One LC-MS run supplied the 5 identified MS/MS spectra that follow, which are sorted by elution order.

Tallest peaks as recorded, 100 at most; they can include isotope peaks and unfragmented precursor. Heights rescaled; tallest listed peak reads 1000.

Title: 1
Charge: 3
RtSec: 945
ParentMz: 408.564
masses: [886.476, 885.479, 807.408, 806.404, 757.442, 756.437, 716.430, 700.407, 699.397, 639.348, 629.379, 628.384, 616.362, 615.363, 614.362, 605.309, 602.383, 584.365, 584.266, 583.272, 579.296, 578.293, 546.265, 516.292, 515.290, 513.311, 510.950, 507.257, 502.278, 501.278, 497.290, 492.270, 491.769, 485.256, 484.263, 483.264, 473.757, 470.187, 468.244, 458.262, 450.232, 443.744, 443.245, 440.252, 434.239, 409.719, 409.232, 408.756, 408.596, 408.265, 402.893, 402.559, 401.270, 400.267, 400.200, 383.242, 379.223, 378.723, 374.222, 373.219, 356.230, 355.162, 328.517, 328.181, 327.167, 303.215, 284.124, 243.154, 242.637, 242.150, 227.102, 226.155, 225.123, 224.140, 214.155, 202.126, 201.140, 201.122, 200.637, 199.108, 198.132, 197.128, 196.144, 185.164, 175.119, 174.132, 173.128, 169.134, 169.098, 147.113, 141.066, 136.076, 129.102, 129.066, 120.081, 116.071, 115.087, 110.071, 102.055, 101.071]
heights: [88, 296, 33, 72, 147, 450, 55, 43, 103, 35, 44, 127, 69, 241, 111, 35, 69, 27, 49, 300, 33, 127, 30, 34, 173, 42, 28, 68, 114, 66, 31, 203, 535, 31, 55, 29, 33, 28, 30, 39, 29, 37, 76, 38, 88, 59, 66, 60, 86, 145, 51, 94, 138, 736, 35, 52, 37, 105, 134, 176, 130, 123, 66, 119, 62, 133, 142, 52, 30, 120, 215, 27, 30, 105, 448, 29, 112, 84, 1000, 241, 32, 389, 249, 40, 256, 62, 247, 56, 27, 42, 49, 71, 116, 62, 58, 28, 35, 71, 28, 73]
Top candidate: QLPEGALDPKR
Conf.: secure, 99%
Lower-ranked matches: n/a
Matched peaks:
mz,ion
175.119,y1
303.215,y2
400.267,y3
200.637,y3²⁺
515.290,y4
628.384,y5
756.437,y7
378.723,y7²⁺
885.479,y8
443.245,y8²⁺
491.769,y9²⁺
328.181,y9³⁺
242.150,b2
468.244,b4
383.242,y3-NH3
497.290,y4-H2O
434.239,y8-H2O²⁺
224.140,b2-H2O
225.123,b2-NH3
450.232,b4-H2O
507.257,b5-H2O
578.293,b6-H2O
806.404,b8-H2O
101.071,a1
214.155,a2
440.252,a4
402.559,p-H2O³⁺
129.066,GA internal
199.108,PE-CO internal
226.155,PK internal
227.102,PE internal
284.124,PEG internal
355.162,PEGA internal
583.272,PEGALD internal
102.055,imm(E)
201.140,y3²⁺ M+1
328.517,y9³⁺ M+1
379.223,y7²⁺ M+1
401.270,y3 M+1
402.893,p-H2O³⁺ M+1
443.744,y8²⁺ M+1
492.270,y9²⁺ M+1
516.292,y4 M+1
579.296,b6-H2O M+1
757.442,y7 M+1
807.408,b8-H2O M+1
886.476,y8 M+1

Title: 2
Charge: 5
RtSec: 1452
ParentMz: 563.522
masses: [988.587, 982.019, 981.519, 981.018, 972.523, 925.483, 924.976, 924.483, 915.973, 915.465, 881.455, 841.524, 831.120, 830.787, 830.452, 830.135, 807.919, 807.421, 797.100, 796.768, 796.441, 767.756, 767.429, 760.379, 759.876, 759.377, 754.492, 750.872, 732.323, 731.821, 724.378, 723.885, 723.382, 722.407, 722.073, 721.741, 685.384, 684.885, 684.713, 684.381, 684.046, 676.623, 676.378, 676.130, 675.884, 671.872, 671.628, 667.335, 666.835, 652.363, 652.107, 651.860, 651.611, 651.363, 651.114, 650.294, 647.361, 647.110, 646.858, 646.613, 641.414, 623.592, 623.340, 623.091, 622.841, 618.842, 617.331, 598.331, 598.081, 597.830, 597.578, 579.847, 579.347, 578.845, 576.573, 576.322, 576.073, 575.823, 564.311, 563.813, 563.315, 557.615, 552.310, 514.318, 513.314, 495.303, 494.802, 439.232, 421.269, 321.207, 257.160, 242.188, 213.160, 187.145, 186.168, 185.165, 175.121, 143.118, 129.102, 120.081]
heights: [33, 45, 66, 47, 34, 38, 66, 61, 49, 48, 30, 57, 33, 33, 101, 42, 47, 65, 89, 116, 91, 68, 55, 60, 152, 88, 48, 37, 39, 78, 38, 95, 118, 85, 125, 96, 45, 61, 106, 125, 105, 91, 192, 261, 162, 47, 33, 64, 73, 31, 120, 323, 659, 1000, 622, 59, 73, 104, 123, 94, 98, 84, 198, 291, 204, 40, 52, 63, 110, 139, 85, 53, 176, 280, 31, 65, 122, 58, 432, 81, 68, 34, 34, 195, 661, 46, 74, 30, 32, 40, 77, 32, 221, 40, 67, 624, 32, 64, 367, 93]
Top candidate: LVLTSHLGRPKNEPDPAFSLKPVAAR
Conf.: secure, 99%
Lower-ranked matches: n/a
Matched peaks:
mz,ion
175.121,y1
513.314,y5
257.160,y5²⁺
641.414,y6
321.207,y6²⁺
754.492,y7
841.524,y8
421.269,y8²⁺
988.587,y9
494.802,y9²⁺
578.845,y11²⁺
684.046,y19³⁺
721.741,y20³⁺
767.429,y21³⁺
796.441,y22³⁺
830.135,y23³⁺
213.160,b2
675.884,y13-H2O²⁺
676.378,y13-NH3²⁺
185.165,a2
439.232,LTSH internal
120.081,imm(F)
186.168,a2 M+1
495.303,y9²⁺ M+1
514.318,y5 M+1
579.347,y11²⁺ M+1
579.847,y11²⁺ M+2
684.381,y19³⁺ M+1
684.713,y19³⁺ M+2
722.073,y20³⁺ M+1
722.407,y20³⁺ M+2
767.756,y21³⁺ M+1
796.768,y22³⁺ M+1
797.100,y22³⁺ M+2

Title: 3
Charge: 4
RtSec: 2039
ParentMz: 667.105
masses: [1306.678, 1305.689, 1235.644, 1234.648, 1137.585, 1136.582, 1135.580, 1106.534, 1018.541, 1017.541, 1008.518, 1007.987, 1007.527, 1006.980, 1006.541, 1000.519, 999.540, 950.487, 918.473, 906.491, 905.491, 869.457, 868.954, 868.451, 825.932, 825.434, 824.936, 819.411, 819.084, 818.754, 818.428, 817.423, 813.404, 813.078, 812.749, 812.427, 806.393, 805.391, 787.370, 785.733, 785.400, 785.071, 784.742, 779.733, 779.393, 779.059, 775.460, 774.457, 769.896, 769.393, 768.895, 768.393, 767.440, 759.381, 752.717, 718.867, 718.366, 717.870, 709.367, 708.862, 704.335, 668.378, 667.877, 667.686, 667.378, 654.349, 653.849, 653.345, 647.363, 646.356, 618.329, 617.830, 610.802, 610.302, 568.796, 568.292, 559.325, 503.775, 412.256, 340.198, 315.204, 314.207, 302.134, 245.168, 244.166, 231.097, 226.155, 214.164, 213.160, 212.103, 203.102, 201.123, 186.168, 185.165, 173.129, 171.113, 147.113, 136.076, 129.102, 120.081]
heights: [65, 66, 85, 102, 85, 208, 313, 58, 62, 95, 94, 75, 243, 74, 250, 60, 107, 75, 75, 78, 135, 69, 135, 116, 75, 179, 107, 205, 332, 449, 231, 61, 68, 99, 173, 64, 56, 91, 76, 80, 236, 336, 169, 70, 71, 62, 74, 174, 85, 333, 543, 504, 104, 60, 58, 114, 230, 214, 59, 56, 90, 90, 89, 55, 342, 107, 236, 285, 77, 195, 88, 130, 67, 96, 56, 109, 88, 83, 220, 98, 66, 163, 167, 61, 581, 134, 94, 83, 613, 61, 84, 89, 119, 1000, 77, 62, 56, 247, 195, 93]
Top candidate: LVTPNKNYSITEAVETMKSFPAPK
Conf.: secure, 99%
Lower-ranked matches: n/a
Matched peaks:
mz,ion
147.113,y1
244.166,y2
315.204,y3
412.256,y4
559.325,y5
646.356,y6
774.457,y7
905.491,y8
1006.541,y9
503.775,y9²⁺
1135.580,y10
568.292,y10²⁺
1234.648,y11
617.830,y11²⁺
1305.689,y12
653.345,y12²⁺
717.870,y13²⁺
768.393,y14²⁺
824.936,y15²⁺
868.451,y16²⁺
784.742,y21³⁺
818.428,y22³⁺
213.160,b2
314.207,b3
767.440,b7
1017.541,b9
129.102,y1-H2O
226.155,y2-H2O
708.862,y13-H2O²⁺
759.381,y14-H2O²⁺
999.540,b9-H2O
1000.519,b9-NH3
185.165,a2
171.113,AV internal
173.129,VT-CO internal
201.123,VT internal
203.102,TE-CO internal
212.103,PN internal
231.097,TE internal
302.134,TEA internal
340.198,PNK internal
704.335,PNKNYS internal
120.081,imm(F)
136.076,imm(Y)
186.168,a2 M+1
214.164,b2 M+1
245.168,y2 M+1
568.796,y10²⁺ M+1
618.329,y11²⁺ M+1
647.363,y6 M+1
653.849,y12²⁺ M+1
654.349,y12²⁺ M+2
709.367,y13-H2O²⁺ M+1
718.366,y13²⁺ M+1
718.867,y13²⁺ M+2
768.895,y14²⁺ M+1
769.393,y14²⁺ M+2
769.896,y14²⁺ M+3
775.460,y7 M+1
785.071,y21³⁺ M+1
785.400,y21³⁺ M+2
785.733,y21³⁺ M+3
825.434,y15²⁺ M+1
825.932,y15²⁺ M+2
868.954,y16²⁺ M+1
869.457,y16²⁺ M+2
906.491,y8 M+1
1018.541,b9 M+1
1136.582,y10 M+1
1137.585,y10 M+2
1235.644,y11 M+1

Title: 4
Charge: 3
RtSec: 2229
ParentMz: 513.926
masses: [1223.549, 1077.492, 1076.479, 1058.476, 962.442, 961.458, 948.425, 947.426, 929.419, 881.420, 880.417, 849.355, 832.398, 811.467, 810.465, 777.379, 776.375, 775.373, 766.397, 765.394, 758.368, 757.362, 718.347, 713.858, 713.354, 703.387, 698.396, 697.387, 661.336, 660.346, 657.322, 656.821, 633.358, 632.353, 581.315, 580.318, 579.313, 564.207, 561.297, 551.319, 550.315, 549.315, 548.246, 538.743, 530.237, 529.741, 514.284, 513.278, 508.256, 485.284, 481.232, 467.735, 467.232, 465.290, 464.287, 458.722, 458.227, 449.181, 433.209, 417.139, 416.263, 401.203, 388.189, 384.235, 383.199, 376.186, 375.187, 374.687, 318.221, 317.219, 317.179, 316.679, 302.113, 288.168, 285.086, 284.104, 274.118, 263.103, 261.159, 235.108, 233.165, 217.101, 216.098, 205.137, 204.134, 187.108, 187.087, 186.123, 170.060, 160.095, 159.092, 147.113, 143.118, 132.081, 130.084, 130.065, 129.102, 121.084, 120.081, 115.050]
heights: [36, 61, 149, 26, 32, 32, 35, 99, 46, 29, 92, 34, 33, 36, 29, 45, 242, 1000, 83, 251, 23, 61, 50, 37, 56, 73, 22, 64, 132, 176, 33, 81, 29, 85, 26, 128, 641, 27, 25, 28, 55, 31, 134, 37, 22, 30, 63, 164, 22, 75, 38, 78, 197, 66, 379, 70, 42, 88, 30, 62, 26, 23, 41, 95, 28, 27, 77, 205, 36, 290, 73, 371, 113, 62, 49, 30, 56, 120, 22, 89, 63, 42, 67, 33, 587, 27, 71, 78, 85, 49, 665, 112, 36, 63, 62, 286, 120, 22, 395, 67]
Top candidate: GGIREFDWDFIGK
Conf.: secure, 99%
Lower-ranked matches: n/a
Matched peaks:
mz,ion
147.113,y1
204.134,y2
317.219,y3
464.287,y4
579.313,y5
765.394,y6
383.199,y6²⁺
880.417,y7
656.821,y10²⁺
713.354,y11²⁺
115.050,b2
384.235,b4
660.346,b6
775.373,b7
388.189,b7²⁺
961.458,b8
481.232,b8²⁺
1076.479,b9
538.743,b9²⁺
1223.549,b10
129.102,y1-H2O
130.084,y1-NH3
186.123,y2-H2O
187.108,y2-NH3
561.297,y5-H2O
374.687,y6-NH3²⁺
757.362,b7-H2O
1058.476,b9-H2O
529.741,b9-H2O²⁺
632.353,a6
233.165,FI-CO internal
235.108,FD-CO internal
261.159,FI internal
263.103,FD internal
274.118,DW-CO internal
302.113,DW internal
376.186,DFI internal
417.139,DWD internal
433.209,DFIG internal
449.181,FDW internal
548.246,REFD internal
564.207,FDWD internal
120.081,imm(F)
159.092,imm(W)
121.084,imm(F) M+1
160.095,imm(W) M+1
205.137,y2 M+1
318.221,y3 M+1
375.187,y6-NH3²⁺ M+1
465.290,y4 M+1
580.318,y5 M+1
633.358,a6 M+1
657.322,y10²⁺ M+1
713.858,y11²⁺ M+1
758.368,b7-H2O M+1
766.397,y6 M+1
776.375,b7 M+1
777.379,b7 M+2
881.420,y7 M+1

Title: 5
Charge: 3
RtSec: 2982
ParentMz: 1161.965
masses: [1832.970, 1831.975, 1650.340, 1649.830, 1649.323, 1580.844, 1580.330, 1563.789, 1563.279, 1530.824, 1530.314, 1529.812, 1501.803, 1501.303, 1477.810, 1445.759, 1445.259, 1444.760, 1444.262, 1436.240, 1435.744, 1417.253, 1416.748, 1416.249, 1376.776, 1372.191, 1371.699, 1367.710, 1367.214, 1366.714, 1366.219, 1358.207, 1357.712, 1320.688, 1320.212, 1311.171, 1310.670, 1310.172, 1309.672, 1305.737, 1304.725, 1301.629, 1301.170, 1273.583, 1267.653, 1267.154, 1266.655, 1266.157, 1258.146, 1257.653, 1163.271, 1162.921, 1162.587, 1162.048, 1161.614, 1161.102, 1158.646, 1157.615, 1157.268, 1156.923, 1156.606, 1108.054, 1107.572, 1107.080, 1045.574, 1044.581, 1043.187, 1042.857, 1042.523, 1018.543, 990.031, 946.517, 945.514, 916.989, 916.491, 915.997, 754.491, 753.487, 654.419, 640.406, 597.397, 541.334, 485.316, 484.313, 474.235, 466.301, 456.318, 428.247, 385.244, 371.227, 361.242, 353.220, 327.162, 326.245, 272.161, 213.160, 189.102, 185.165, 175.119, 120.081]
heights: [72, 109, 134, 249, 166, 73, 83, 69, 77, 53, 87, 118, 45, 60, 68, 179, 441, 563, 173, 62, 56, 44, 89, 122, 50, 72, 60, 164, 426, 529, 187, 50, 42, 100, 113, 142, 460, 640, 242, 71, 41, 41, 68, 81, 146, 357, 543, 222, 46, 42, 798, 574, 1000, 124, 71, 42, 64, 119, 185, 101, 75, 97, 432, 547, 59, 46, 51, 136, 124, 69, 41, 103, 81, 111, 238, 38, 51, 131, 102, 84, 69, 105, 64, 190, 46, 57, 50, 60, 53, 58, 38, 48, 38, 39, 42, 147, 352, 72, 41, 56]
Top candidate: IVITGIGVISPLGNDLASTWEAMKAGRSGIDTIK
Conf.: probable, 90%
Lower-ranked matches: n/a
Matched peaks:
mz,ion
361.242,y3
946.517,y9
1266.157,y24²⁺
1309.672,y25²⁺
1366.219,y26²⁺
1444.262,y28²⁺
213.160,b2
326.245,b3
484.313,b5
597.397,b6
654.419,b7
753.487,b8
1257.653,y24-NH3²⁺
1301.170,y25-NH3²⁺
1357.712,y26-NH3²⁺
1435.744,y28-NH3²⁺
466.301,b5-H2O
185.165,a2
456.318,a5
272.161,ITG internal
371.227,VITG internal
385.244,ITGI internal
485.316,b5 M+1
754.491,b8 M+1
1258.146,y24-NH3²⁺ M+1
1266.655,y24²⁺ M+1
1267.154,y24²⁺ M+2
1267.653,y24²⁺ M+3
1310.172,y25²⁺ M+1
1310.670,y25²⁺ M+2
1311.171,y25²⁺ M+3
1358.207,y26-NH3²⁺ M+1
1366.714,y26²⁺ M+1
1367.214,y26²⁺ M+2
1367.710,y26²⁺ M+3
1436.240,y28-NH3²⁺ M+1
1444.760,y28²⁺ M+1
1445.259,y28²⁺ M+2
1445.759,y28²⁺ M+3

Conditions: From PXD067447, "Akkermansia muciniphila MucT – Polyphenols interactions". Species sampled: Akkermansia muciniphila ATCC BAA-835. The peptides result from digestion with trypsin. Measured on Orbitrap Exploris 480 (HCD).